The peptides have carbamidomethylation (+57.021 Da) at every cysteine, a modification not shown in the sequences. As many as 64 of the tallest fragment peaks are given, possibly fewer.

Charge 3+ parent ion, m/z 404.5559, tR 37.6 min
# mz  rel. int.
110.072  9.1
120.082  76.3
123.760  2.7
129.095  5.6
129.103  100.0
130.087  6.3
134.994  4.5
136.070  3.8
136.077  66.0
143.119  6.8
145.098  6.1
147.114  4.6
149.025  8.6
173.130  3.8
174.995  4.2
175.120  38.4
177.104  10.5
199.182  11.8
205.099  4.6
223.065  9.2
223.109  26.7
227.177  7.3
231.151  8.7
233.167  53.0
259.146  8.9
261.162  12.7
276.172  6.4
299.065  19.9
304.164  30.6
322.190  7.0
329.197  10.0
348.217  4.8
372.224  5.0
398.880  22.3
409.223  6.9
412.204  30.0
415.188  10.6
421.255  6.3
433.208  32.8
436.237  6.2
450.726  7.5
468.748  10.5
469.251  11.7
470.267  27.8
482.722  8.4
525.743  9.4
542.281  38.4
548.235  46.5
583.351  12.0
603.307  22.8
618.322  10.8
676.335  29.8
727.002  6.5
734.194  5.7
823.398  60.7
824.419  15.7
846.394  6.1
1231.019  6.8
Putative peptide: KFIFKDEER
Assignment confidence: 99%
Molecular formula: C56H86N14O16
Theoretical neutral mass: 1210.6346 Da
Source protein: Tribbles homolog 2 (TRIB2, Q92519)
Stretches of unproven order: none
Interpreted peaks:
  120.082 immonium F
  823.398 y6
  233.167 int. FI-28
  548.235 y4
  175.120 y1
  542.281 y8^2+
  433.208 y3
  304.164 y2
  412.204 y6^2+
  676.335 y5
  398.880 prec-17^3+
  261.162 int. FI
  469.251 y7^2+ 13C
  468.748 y7^2+
  259.146 b2-17
  276.172 b2

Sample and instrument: Taxonomy: Homo sapiens. enzyme=trypsin. The method of fragmentation was HCD.